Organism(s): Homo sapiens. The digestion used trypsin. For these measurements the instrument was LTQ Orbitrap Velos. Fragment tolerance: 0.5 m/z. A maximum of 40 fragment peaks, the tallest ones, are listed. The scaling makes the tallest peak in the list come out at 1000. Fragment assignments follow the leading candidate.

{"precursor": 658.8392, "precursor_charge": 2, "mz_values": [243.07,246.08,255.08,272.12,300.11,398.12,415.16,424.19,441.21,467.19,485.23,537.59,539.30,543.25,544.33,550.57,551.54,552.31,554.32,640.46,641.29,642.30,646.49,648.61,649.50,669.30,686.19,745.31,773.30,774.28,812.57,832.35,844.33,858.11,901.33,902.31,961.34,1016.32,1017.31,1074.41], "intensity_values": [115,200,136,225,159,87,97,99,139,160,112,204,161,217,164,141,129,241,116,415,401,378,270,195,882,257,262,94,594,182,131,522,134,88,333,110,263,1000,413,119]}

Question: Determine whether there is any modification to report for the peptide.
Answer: Yes, namely a heavy SILAC label on R10.

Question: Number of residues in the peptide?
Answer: 10 residues in total.

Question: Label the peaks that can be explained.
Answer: 243.07 (b2); 424.19 (y3-NH3); 441.21 (y3); 467.19 (b4-H2O); 485.23 (b4); 554.32 (y4); 649.50 (precursor-H2O^2); 669.30 (y5); 745.31 (b6-H2O); 832.35 (y6); 961.34 (y7); 1074.41 (y8)

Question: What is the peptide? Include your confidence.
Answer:
1. ELLEYDLQQR[Label:13C(6)15N(4)]: firm

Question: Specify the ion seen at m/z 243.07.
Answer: Ion b2 is the peak at m/z 243.07: the first 2 residues (EL), charge 1+.